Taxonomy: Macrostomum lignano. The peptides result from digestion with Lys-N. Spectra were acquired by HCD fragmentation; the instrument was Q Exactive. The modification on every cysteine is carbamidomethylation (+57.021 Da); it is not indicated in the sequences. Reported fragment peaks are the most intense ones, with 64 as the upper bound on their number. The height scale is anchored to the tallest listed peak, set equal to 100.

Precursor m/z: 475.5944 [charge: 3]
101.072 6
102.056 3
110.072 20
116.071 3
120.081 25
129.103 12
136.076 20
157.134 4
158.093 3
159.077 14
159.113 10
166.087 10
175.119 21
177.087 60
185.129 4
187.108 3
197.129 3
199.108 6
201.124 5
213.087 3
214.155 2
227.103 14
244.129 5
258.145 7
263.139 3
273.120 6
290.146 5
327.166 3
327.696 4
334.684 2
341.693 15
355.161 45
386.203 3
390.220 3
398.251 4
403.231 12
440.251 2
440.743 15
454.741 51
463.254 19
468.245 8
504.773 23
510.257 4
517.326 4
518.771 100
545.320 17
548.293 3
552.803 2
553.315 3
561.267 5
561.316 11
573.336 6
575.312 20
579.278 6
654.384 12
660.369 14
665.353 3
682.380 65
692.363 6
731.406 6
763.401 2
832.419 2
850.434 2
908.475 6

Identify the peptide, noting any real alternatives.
{"RQLFHPEQLVTG": "99%"}

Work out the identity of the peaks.
imm. Q	101.072
imm. E	102.056
imm. H	110.072
imm. F	120.081
y2-H2O	159.077
y2	177.087
int PE-CO	199.108
int VT	201.124
int PE	227.103
y3-H2O	258.145
b5^2	341.693
int PEQ	355.161
b6^2	390.220
b3	398.251
b7^2	454.741
int PEQL	468.245
b8-NH3^2	510.257
a4	517.326
b8^2	518.771
b4	545.320
b9^2	575.312
a5	654.384
b5-NH3	665.353
b5	682.380
b7	908.475